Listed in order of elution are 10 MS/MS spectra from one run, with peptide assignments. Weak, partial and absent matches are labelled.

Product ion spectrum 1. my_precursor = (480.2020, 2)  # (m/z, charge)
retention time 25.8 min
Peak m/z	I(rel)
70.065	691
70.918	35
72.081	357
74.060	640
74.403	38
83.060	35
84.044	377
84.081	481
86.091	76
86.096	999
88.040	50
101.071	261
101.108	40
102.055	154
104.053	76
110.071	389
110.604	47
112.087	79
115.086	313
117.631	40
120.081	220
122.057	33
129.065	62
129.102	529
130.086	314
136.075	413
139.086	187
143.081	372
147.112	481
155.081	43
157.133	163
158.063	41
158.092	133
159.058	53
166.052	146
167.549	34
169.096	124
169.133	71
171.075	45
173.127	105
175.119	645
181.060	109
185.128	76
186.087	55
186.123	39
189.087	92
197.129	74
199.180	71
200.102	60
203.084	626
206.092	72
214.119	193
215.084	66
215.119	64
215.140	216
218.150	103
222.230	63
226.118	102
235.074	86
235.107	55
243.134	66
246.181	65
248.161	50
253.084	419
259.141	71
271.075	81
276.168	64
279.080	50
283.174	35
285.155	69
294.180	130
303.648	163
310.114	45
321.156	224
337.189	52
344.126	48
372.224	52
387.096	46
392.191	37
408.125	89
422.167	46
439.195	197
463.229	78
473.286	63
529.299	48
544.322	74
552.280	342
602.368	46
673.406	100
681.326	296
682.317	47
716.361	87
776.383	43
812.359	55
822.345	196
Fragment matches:
175.119  y1
276.168  y2
439.195  y3
552.280  y4
681.326  y5
812.359  y6
279.080  b2
408.125  b3
158.092  y1-NH3
259.141  y2-NH3
422.167  y3-NH3
215.084  b2-CH4SO
344.126  b3-CH4SO
74.060  imm T
84.044  imm E-H2O
86.096  imm L/I
102.055  imm E
104.053  imm M
112.087  imm R-NH3
Putative peptide: M(+15.99)MEIM(+31.99)TR
How sure: 85%
Lower-ranked matches: another sequence or form (confidence 15%)

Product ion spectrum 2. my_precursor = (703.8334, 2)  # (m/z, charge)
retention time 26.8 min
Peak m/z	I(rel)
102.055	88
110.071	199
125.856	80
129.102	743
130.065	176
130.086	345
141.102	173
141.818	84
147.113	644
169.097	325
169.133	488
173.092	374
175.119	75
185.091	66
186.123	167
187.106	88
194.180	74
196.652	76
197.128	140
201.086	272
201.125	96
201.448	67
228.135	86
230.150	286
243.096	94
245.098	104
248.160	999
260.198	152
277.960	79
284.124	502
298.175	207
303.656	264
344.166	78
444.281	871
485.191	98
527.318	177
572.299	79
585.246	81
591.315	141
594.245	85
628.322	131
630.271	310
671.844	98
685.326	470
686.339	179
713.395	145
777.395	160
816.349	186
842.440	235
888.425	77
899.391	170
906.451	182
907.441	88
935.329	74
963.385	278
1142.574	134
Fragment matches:
147.113  y1
248.160  y2
444.281  y4
591.315  y5
777.395  y6
201.086  b2
630.271  b5
816.349  b6
963.385  b7
129.102  y1-H2O
130.086  y1-NH3
230.150  y2-H2O
527.318  y5-CH4SO
713.395  y6-CH4SO
842.440  y7-CH4SO
888.425  y7-H2O
1142.574  y9-CH4SO
899.391  b7-CH4SO
173.092  a2
169.133  int(PV-CO)
197.128  int(PV)
201.125  int(VT)
298.175  int(PVT)
102.055  imm E
Putative peptide: AEDK(+57.02)EWM(+15.99)PVTK
How sure: 70%
Lower-ranked matches: another sequence or form (confidence 30%)

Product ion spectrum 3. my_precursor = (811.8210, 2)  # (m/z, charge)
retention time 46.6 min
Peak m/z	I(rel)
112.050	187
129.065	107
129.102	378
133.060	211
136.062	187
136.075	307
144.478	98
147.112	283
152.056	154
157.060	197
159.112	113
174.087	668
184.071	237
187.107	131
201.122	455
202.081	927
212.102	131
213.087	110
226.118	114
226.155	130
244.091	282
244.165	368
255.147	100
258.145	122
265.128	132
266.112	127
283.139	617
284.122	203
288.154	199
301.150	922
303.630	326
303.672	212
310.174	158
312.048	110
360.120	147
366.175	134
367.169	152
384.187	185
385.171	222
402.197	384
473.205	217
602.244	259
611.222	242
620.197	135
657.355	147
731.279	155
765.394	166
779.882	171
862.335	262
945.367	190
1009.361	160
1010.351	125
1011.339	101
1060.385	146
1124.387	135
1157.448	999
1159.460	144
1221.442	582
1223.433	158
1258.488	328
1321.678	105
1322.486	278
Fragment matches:
147.112  y1
310.174  y2
473.205  y3
602.244  y4
731.279  y5
862.335  y6
1009.361  y7
1124.387  y8
1221.442  y9
611.222  y9^2+
1322.486  y10
202.081  b2
301.150  b3
402.197  b4
129.102  y1-H2O
945.367  y7-CH4SO
1060.385  y8-CH4SO
1157.448  y9-CH4SO
1258.488  y10-CH4SO
184.071  b2-H2O
283.139  b3-H2O
284.122  b3-NH3
384.187  b4-H2O
385.171  b4-NH3
174.087  a2
159.112  int(SV-CO)
187.107  int(SV)
201.122  int(VT)
213.087  int(PD)
288.154  int(SVT)
360.120  int(PDM(+15.99))
620.197  int(PDM(+15.99)ME)
136.075  imm Y
Putative peptide: NSVTPDM(+15.99)MEEM(+31.99)YK
How sure: 75%
Lower-ranked matches: NSVTPDMM(+15.99)EEM(+31.99)YK (confidence 10%)
The doubt is over which residue is modified.

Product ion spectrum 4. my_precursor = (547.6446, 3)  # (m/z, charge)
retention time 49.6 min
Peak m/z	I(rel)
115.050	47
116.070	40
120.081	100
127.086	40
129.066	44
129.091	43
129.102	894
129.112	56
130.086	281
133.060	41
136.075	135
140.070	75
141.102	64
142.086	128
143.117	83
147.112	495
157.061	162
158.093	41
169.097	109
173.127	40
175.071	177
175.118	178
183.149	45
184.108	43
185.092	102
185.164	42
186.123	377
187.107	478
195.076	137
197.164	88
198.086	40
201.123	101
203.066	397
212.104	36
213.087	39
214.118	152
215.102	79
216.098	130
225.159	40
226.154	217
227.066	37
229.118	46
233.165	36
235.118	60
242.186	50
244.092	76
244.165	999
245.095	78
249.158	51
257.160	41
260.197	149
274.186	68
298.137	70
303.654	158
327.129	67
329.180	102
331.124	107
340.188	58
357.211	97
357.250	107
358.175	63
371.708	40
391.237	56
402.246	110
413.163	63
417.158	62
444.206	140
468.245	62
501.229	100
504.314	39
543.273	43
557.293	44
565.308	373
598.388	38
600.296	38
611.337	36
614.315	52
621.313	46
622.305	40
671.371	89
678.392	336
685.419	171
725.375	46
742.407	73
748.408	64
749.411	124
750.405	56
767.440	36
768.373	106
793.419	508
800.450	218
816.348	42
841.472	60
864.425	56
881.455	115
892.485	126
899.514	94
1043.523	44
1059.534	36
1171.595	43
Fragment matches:
147.112  y1
244.165  y2
357.250  y3
598.388  y5
685.419  y6
800.450  y7
899.514  y8
242.186  b2
357.211  b3
671.371  b5
742.407  b6
371.708  b6^2+
841.472  b7
1043.523  b9
1171.595  b10
129.102  y1-H2O
130.086  y1-NH3
226.154  y2-H2O
748.408  y13-NH3^2+
225.159  b2-NH3
340.188  b3-NH3
468.245  b4-NH3
725.375  b6-NH3
329.180  int(SQI)
331.124  int(DSQ)
444.206  int(DSQI)
501.229  int(DQK(+58.01)A)
543.273  int(IDQK(+58.01))
Putative peptide: KIDQK(+58.01)AVDSQILPK
How sure: 70%
Lower-ranked matches: another sequence or form (confidence 30%)

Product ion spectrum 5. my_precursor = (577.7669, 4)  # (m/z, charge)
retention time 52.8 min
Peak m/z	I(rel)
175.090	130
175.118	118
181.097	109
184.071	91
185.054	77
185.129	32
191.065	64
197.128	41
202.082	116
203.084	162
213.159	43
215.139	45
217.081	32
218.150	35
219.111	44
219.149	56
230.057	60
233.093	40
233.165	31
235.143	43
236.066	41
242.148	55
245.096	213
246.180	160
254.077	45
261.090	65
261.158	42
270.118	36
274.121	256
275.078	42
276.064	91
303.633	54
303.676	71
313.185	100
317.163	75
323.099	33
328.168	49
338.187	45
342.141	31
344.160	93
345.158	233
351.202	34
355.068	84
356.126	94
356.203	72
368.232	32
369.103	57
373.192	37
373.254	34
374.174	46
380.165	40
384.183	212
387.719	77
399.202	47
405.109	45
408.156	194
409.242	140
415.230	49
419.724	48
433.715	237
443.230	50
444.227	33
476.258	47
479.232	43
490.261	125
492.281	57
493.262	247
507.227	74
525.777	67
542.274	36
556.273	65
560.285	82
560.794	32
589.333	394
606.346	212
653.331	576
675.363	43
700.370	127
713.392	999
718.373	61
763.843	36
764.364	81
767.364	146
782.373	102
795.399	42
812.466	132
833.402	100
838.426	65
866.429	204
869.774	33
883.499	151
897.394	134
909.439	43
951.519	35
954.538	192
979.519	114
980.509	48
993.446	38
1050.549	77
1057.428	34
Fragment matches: no ion series assigned
Putative peptide: not identified

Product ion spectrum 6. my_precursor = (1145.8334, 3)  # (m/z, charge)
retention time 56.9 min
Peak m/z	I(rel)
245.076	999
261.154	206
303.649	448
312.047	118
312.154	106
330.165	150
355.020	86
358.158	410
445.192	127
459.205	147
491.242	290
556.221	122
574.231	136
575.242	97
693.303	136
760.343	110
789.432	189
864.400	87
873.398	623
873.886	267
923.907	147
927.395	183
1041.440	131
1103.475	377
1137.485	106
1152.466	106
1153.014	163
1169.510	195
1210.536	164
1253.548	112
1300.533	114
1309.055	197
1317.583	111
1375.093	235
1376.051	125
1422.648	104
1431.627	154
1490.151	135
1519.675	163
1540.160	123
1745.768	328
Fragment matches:
261.154  y2
491.242  y4
1519.675  y13
760.343  y13^2+
1745.768  y15
873.398  y15^2+
923.907  y16^2+
1103.475  y19^2+
1153.014  y20^2+
1253.548  y22^2+
1317.583  y23^2+
1375.093  y24^2+
1431.627  y25^2+
245.076  b2
358.158  b3
459.205  b4
574.231  b5
864.400  y15-H2O^2+
1309.055  y23-NH3^2+
1422.648  y25-H2O^2+
556.221  b5-H2O
330.165  a3
445.192  int(TDLD)
Putative peptide: DELTDLDQSNVTEETPEGEEH(+57.02)HPVADTENK
How sure: 15%
Lower-ranked matches: DELTDLDQSNVTEETPEGEEHH(+57.02)PVADTENK (confidence 15%); another sequence or form (confidence 70%)
The doubt is over which residue is modified.

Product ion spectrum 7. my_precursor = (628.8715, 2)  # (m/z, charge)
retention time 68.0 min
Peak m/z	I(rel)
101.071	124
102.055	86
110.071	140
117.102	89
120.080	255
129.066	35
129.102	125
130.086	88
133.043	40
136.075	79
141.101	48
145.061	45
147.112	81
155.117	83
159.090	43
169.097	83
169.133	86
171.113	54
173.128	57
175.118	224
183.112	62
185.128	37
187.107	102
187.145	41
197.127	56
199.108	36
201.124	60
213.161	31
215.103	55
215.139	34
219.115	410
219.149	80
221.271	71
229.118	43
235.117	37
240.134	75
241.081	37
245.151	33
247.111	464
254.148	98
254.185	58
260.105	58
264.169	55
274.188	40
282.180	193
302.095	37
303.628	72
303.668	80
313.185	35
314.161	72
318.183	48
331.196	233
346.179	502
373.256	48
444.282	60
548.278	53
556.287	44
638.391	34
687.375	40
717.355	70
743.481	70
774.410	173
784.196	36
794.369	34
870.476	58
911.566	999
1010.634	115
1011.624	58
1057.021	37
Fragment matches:
175.118  y1
274.188  y2
373.256  y3
743.481  y6
911.566  y8
1010.634  y9
247.111  b2
346.179  b3
183.112  b2-CH4SO
282.180  b3-CH4SO
219.115  a2
318.183  a3
141.101  int(PA-CO)
169.097  int(PA)
169.133  int(VP-CO)
185.128  int(AL)
197.127  int(VP)
240.134  int(PAA)
638.391  int(PAALK(+58.01)V)
Putative peptide: M(+15.99)VVPAALK(+58.01)VVR
How sure: 60%
Lower-ranked matches: another sequence or form (confidence 40%)

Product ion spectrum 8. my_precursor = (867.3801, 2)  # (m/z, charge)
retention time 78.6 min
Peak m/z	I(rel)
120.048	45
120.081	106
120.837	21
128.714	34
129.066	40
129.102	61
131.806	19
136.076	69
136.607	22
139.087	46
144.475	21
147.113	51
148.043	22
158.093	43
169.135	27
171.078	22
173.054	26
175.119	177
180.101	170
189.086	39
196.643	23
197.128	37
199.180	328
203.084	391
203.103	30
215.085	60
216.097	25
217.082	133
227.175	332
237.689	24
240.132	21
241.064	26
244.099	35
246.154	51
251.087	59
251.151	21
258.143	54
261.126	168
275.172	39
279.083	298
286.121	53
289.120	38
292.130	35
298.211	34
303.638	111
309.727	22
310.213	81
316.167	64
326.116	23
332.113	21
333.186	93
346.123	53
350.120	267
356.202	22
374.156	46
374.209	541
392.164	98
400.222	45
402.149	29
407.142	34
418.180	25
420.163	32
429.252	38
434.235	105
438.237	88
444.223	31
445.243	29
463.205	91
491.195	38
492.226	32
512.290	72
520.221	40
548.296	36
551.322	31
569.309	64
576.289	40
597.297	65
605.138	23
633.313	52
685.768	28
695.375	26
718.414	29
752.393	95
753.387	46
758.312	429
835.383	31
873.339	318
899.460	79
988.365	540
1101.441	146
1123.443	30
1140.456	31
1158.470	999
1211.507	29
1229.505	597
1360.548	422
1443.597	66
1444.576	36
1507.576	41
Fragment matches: no ion series assigned
Putative peptide: no peptide assigned

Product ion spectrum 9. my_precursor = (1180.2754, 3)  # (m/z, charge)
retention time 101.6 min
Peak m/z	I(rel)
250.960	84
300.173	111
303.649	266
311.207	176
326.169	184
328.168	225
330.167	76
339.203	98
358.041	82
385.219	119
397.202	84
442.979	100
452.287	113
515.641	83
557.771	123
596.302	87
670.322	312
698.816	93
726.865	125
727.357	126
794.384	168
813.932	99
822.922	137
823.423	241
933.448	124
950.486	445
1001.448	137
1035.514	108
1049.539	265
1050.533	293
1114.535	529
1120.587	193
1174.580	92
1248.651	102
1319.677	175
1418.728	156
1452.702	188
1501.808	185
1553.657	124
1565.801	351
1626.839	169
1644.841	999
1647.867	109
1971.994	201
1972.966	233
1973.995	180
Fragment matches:
385.219  y3
794.384  y7
950.486  y9
1049.539  y10
1120.587  y11
1248.651  y12
1319.677  y13
1418.728  y14
1644.841  y16
822.922  y16^2+
1971.994  y19
1001.448  b8
1114.535  b9
557.771  b9^2+
670.322  b12^2+
1452.702  b13
726.865  b13^2+
1565.801  b14
933.448  y9-NH3
1626.839  y16-H2O
813.932  y16-H2O^2+
1050.533  b9-CH4SO
1501.808  b14-CH4SO
823.423  b15-NH3^2+
1972.966  b18-NH3
326.169  int(VPE)
328.168  int(PMV)
339.203  int(QLP)
452.287  int(PAGIL)
596.302  int(PEVAQA)
Putative peptide: M(+15.99)PYLSHQQLPAGILPMVPEVAQAVGVSQGHHTK isolated at M+2
How sure: 90%

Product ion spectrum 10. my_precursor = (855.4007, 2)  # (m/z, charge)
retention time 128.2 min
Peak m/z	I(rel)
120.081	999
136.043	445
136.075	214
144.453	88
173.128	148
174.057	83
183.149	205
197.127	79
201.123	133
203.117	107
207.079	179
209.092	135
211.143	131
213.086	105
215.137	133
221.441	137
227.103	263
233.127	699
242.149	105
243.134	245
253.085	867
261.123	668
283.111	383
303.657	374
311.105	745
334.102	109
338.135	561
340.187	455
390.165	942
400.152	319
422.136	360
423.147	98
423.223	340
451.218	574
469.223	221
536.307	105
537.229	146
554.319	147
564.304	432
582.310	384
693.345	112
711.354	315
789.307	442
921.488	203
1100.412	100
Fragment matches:
253.085  y2
400.152  y3
789.307  y6
227.103  b2
469.223  b4
582.310  b5
711.354  b6
921.488  b8
209.092  b2-H2O
338.135  b3-H2O
451.218  b4-H2O
564.304  b5-H2O
693.345  b6-H2O
554.319  a5
183.149  int(PI-CO)
211.143  int(PI)
215.137  int(EL-CO)
233.127  int(PY-CO)
243.134  int(EL)
261.123  int(PY)
283.111  int(FM(+31.99)-CO)
311.105  int(FM(+31.99))
340.187  int(PEL)
390.165  int(PYE)
537.229  int(PYEF)
120.081  imm F
136.075  imm Y
Putative peptide: EPELLEPIPYEFM(+31.99)A
How sure: 90%

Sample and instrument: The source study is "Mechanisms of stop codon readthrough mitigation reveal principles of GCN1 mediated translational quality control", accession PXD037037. The study covers Caenorhabditis elegans and Homo sapiens. Peptides were produced with trypsin as the protease. Mass spectrometer: Q Exactive HF. Fragmentation method: HCD.